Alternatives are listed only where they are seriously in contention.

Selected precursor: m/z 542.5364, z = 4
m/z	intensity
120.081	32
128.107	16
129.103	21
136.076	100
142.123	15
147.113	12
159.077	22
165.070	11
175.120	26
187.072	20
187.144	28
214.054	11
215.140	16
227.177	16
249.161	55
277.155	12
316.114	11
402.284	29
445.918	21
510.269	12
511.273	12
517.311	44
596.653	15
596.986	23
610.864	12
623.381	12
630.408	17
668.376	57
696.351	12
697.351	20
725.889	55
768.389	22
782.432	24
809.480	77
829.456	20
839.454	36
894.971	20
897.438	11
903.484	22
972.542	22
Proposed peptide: ITM[Oxidation]QNLN[Deamidated]DRLASYLDKVR, 50%; alternatively LTM[Oxidation]QNLN[Deamidated]DRLASYLDKVR, 50%
The I/L forms fit the peaks equally well.
Measured neutral mass: 2166.116 Da
Labelled peaks, assuming the first: [(175.120, "y1"), (402.284, "y3"), (517.311, "y4"), (610.864, "y10++"), (668.376, "y11++"), (445.918, "y11+++"), (725.889, "y12++"), (782.432, "y13++"), (839.454, "y14++"), (903.484, "y15++"), (215.140, "b2"), (894.971, "y15-NH3++"), (768.389, "b7-CH4SO"), (187.144, "a2"), (159.077, "int AS"), (249.161, "int YL-CO"), (277.155, "int YL"), (136.076, "imm. Y")]

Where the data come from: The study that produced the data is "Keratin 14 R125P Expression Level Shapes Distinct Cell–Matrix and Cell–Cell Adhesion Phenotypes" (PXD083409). Organism: Homo sapiens. Sample details: material: integrin adhesion complexes from keratinocytes; time: 72 h culture; extract: DTBP-crosslinked integrin adhesion complex isolation, in-gel trypsin digestion. Digestion was done with trypsin. Data were collected on Q Exactive HF.